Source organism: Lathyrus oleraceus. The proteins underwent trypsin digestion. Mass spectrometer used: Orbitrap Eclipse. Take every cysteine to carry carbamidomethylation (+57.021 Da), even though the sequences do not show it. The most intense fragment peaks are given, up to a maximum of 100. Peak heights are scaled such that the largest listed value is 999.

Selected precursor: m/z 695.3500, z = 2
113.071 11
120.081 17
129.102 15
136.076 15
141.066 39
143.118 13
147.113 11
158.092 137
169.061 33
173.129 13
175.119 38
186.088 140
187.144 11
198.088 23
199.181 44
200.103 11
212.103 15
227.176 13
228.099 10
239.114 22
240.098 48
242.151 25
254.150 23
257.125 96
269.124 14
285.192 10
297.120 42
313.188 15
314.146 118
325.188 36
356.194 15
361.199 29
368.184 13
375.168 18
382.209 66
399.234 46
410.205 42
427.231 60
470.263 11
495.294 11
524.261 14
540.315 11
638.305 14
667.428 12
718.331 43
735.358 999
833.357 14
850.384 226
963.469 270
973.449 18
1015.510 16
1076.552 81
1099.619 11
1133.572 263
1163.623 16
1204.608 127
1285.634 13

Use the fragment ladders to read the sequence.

Precursor m/z 695.3500, charge 2+, neutral mass 1388.685 Da.

Reading from the C-terminal end, the y series starts at water plus a proton (19.018):
y1 175.119: +156.101 = R
y2 361.199: +186.080 = W
y3 524.261: +163.062 = Y
y4 638.305: +114.044 = N
y5 735.358: +97.053 = P
y6 850.384: +115.026 = D
y7 963.469: +113.085 = L/I
y8 1076.552: +113.083 = L/I
y9 1133.572: +57.020 = G
y10 1204.608: +71.036 = A
What is left from the last y ion to MH+: 185.08 = a gap that may be A + N, or G + Q (this step gives no order)

With a proton (1.007) as the starting point, the b ladder from the N-terminus reads:
b2 186.088: +185.081 = a gap that may be A + N, or G + Q (this step gives no order)
b3 257.125: +71.037 = A
b4 314.146: +57.021 = G
b5 427.231: +113.085 = L/I
b6 540.315: +113.084 = L/I

Partial sequence: {185.081}AGLLDPNYWR. Each L may be isoleucine.

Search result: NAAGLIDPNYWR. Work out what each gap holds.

NA weighs 185.080, for the gap of 185.081.
The whole peptide comes to 1388.684 Da, against 1388.685 measured.

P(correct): 0.99
Fragment assignments:
136.076,immonium Y
158.092,a2
169.061,b2-NH3
175.119,y1
186.088,b2
199.181,int. LI-CO
200.103,int. AAG
212.103,int. PN
227.176,int. LI
239.114,b3-H2O
240.098,b3-NH3
242.151,int. AGL
257.125,b3
297.120,b4-NH3
313.188,int. AAGL
314.146,b4
361.199,y2
375.168,int. PNY
399.234,a5
410.205,b5-NH3
427.231,b5
524.261,y3
540.315,b6
638.305,y4
718.331,y5-NH3
735.358,y5
833.357,y6-NH3
850.384,y6
963.469,y7
1076.552,y8
1133.572,y9
1204.608,y10